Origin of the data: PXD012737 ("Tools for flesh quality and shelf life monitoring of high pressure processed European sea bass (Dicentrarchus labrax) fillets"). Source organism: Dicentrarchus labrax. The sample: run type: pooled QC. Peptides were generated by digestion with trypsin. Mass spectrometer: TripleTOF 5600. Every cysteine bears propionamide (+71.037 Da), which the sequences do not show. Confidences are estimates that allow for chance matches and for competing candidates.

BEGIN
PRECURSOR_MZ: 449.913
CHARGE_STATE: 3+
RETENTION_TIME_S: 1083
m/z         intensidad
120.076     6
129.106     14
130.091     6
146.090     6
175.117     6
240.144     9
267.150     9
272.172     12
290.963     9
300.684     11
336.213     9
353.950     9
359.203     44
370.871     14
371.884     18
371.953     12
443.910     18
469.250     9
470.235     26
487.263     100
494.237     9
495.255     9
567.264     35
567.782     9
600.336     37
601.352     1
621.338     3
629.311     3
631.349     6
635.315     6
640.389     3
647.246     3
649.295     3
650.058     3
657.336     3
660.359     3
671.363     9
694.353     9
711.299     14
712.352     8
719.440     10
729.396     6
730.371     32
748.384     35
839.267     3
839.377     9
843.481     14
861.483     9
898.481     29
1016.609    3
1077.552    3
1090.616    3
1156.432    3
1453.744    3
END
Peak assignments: y(4) 487.263; y(3) 359.203; y(5) 600.336; b(6) 748.384; b(6)-18 730.371; y(4)-17 470.235; prec-18^3 443.910; y(2) 272.172; y(4)-18 469.250; b(7) 861.483; y(6)-17 712.352; y(1) 175.117; y(6) 729.396
Assignment: EKFLTEIQSPR (prob. 99%)
PTMs: none | Chemical formula: C60H98N16O19 | Explained intensity: 50% | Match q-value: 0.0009